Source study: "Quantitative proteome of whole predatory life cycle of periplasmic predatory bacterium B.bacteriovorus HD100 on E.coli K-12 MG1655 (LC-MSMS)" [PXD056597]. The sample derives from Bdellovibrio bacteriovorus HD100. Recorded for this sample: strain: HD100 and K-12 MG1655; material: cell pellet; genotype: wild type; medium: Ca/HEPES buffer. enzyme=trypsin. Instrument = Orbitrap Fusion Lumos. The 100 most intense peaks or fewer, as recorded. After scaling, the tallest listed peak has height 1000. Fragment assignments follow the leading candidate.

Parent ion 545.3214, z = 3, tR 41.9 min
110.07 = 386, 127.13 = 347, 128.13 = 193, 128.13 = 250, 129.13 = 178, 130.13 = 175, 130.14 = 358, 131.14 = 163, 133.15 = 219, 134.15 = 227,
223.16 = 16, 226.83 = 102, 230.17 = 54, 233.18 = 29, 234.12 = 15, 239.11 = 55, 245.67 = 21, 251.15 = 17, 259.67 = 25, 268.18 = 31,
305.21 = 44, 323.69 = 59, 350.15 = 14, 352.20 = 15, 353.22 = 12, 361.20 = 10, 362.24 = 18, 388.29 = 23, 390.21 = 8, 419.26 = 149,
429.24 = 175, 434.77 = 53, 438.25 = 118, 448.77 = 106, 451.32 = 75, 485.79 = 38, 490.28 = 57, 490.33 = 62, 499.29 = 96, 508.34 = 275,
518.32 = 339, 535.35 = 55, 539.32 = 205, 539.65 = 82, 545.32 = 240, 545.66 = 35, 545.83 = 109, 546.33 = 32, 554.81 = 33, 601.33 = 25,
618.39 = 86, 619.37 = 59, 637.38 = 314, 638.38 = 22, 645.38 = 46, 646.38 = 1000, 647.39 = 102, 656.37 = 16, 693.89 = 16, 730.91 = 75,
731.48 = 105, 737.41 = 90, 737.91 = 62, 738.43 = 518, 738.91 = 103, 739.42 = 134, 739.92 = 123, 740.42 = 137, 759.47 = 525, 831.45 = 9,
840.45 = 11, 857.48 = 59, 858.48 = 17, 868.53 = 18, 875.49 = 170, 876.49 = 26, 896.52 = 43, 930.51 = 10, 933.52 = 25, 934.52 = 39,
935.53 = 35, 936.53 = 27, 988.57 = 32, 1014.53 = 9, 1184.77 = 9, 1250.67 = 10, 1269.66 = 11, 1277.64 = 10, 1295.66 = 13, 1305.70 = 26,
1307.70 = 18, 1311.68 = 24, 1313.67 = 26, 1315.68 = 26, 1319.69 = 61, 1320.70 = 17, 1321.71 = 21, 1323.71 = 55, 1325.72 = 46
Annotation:
- y1, 451.32
- y2, 508.34
- y3, 637.38
- y4, 738.43
- y5, 875.49
- y5++, 438.25
- y6, 988.57
- b1, 362.24
- b2, 419.26
- b3, 518.32
- b4, 646.38
- b5, 759.47
- b6, 896.52
- b6++, 448.77
- b7++, 499.29
- y3-H2O, 619.37
- y5-H2O, 857.48
- y5-H2O++, 429.24
- y6-H2O++, 485.79
- b7-H2O++, 490.28
- b8-H2O++, 554.81
- a3, 490.33
- a4, 618.39
- a6, 868.53
- precursor-H2O+++, 539.32
- precursor+++, 545.32
- int(IH-CO), 223.16
- int(HT), 239.11
- int(IH), 251.15
- int(IHT), 352.20
- imm. H, 110.07
- whole tag, 305.21
- reporter, 127.13
- reporter, 128.13
- reporter, 128.13
- reporter, 129.13
- reporter, 130.13
- reporter, 130.14
- reporter, 131.14
- reporter, 133.15
- reporter, 134.15
- precursor-H2O+++ M+1, 539.65
- precursor+++ M+1, 545.66
- y3 M+1, 638.38
- b4 M+1, 647.39
- y5-H2O M+1, 858.48
- y5 M+1, 876.49
Likeliest peptide: (+304.21)-GGVQIHTEGK(+304.21) [confident]
Elemental formula: C59[13C]14H122N16[15N]4O21 | Monoisotopic mass: 1632.9444 Da | Mass error: -1.3 ppm | Explained intensity: 78% | Taxon: Bdellovibrio bacteriovorus | Measured neutral mass: 1632.942 Da | Order not shown by the fragments: none